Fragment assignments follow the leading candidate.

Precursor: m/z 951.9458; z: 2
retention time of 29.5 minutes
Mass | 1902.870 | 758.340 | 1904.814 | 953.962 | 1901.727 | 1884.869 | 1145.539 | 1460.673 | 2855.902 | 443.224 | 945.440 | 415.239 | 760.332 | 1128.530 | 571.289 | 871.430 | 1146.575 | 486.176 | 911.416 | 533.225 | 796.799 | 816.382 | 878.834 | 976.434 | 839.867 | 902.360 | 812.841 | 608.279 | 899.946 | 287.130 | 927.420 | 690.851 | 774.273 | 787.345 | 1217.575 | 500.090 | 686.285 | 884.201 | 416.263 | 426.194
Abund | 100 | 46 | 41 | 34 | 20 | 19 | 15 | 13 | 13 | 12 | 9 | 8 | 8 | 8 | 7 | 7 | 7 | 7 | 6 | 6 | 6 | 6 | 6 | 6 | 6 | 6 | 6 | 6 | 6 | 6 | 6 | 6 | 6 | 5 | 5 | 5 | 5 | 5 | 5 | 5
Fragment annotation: 533.225 [y5], 758.340 [y7], 871.430 [y8], 1217.575 [y12], 1460.673 [y14], 443.224 [b5], 571.289 [b6], 787.345 [b8], 945.440 [b10], 1145.539 [b12], 426.194 [b5-NH3], 927.420 [b10-H2O], 1128.530 [b12-NH3], 1902.870 [prec]
First choice: GSQAVQDTTGSLPQDGADR
ID confidence: 90%
PTMs: none
Monoisotopic mass: 1901.8715 Da
From protein: Papilin (paplna, A0A8K9UQ55)
Location: 971-989
Precursor neutral mass: 1901.877 Da
Residues the ladder does not order: G1-V5, T9-G10, P13-Q14, D15-R19

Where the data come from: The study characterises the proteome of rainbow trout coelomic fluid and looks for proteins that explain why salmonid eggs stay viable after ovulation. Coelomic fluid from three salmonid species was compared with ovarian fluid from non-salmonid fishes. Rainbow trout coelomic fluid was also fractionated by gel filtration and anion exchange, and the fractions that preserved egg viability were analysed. Proteins were cut into peptides with trypsin. Tandem mass spectra were obtained on timsTOF Pro.